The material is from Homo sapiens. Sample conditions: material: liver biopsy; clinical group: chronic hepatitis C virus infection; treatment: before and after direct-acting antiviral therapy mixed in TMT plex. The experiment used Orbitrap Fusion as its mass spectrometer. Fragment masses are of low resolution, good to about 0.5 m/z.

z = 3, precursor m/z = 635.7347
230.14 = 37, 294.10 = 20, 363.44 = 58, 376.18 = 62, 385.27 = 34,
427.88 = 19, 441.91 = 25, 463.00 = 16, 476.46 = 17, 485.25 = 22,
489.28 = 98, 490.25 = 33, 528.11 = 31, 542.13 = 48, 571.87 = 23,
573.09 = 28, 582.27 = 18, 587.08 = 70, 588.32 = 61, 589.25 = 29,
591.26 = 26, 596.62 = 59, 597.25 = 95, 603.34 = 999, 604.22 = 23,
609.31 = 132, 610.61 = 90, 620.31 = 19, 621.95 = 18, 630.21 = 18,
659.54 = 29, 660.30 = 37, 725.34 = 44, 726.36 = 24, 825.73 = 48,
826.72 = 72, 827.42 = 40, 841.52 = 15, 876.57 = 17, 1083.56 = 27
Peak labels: y1 = 376.18, b3-H3PO4^2+ = 385.27, b4-H3PO4^2+ = 441.91, b5-H3PO4^2+ = 485.25, y2 = 489.28, y2 13C = 490.25, b6-H3PO4^2+ = 542.13, b6^2+ = 591.26, b7-H3PO4^2+ = 610.61, y4 = 725.34, y4 13C = 726.36
Matches:
1. (+229.16)-K(+229.16)IS(+79.97)LSLHVLK(+229.16) (prob. 0.95)
Modified residues: a TMT 6/10/11-plex tag on the N-terminus, a TMT 6/10/11-plex tag on K1, phosphorylation on S3 and a TMT 6/10/11-plex tag on K10 | Molecular formula: C77[13C]12H157N17[15N]3O22P | Calculated mass: 1904.1833 Da | Matched intensity: 20% | Protein match: Solute carrier organic anion transporter family member 1B3 (SLCO1B3, Q9NPD5) | Taxon: Homo sapiens | Residues whose order the peaks leave open: K1-L6, H7-V8